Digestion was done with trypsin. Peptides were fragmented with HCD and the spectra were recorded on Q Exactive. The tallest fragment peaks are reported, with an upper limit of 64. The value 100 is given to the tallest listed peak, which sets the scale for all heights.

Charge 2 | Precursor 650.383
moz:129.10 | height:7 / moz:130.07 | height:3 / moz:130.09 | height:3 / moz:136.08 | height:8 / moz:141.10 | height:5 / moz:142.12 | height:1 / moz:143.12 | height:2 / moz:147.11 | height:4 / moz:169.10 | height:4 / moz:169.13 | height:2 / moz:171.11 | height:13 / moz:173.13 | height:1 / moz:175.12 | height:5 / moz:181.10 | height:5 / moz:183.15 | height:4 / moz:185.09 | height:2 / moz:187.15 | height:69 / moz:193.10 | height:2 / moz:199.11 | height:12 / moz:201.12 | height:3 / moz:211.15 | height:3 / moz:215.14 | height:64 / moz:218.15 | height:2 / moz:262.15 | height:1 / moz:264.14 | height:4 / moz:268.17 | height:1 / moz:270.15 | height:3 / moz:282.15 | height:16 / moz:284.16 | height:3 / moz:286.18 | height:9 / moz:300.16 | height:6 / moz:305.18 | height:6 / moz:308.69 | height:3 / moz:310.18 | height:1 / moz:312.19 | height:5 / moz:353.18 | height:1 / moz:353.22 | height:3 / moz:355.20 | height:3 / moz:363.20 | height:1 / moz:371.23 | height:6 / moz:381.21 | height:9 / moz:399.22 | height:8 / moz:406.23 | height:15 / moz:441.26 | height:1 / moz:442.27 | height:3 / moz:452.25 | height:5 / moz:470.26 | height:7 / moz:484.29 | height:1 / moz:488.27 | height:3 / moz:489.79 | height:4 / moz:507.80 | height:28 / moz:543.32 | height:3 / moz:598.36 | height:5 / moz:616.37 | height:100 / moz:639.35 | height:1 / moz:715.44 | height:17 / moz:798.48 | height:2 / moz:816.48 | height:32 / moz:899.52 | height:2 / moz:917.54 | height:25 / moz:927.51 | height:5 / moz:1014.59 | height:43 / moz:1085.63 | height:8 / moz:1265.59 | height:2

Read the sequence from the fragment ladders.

The precursor at m/z 650.383, charge 2+, has a neutral mass of 1298.751 Da.

y series, C-terminal residue first, counted from water plus a proton (19.018):
y1 147.11: +128.09 = K
y2 218.15: +71.04 = A
y3 305.18: +87.03 = S
y4 406.23: +101.05 = T
y6 616.37: +210.14 = a gap that could be L/I + P
y7 715.44: +99.07 = V
y8 816.48: +101.04 = T
y9 917.54: +101.06 = T
y10 1014.59: +97.05 = P
y11 1085.63: +71.04 = A
Gap between the last y ion and the whole peptide (MH+): 214.13 = a gap that could be L/I + T

b series read N-terminus first; origin at a proton (1.007):
b2 215.14: +214.13 = a gap that could be L/I + T
b3 286.18: +71.04 = A

These steps get as far as <214.13>APTTV<210.14>TSAK, leaving the gaps open.

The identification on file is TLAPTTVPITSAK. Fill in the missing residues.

TL weighs 214.132, for the gap of 214.13.
PI weighs 210.137, for the gap of 210.14.
Its calculated mass is 1298.745 Da, and the precursor gives 1298.751.

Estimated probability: 99%
Peak labels:
147.11,y1
218.15,y2
305.18,y3
406.23,y4
616.37,y6
308.69,y6^2+
715.44,y7
816.48,y8
917.54,y9
1014.59,y10
507.80,y10^2+
1085.63,y11
543.32,y11^2+
215.14,b2
286.18,b3
129.10,y1-H2O
130.09,y1-NH3
201.12,y2-NH3
598.36,y6-H2O
798.48,y8-H2O
899.52,y9-H2O
268.17,b3-H2O
187.15,a2
141.10,int(AP-CO)
169.10,int(AP)
171.11,int(PT-CO)
181.10,int(PT-H2O)
183.15,int(PI-CO)
199.11,int(PT)
211.15,int(PI)
270.15,int(APT)
282.15,int(PTT-H2O)
300.16,int(PTT)
312.19,int(PIT)
399.22,int(PTTV)
470.26,int(PITSA)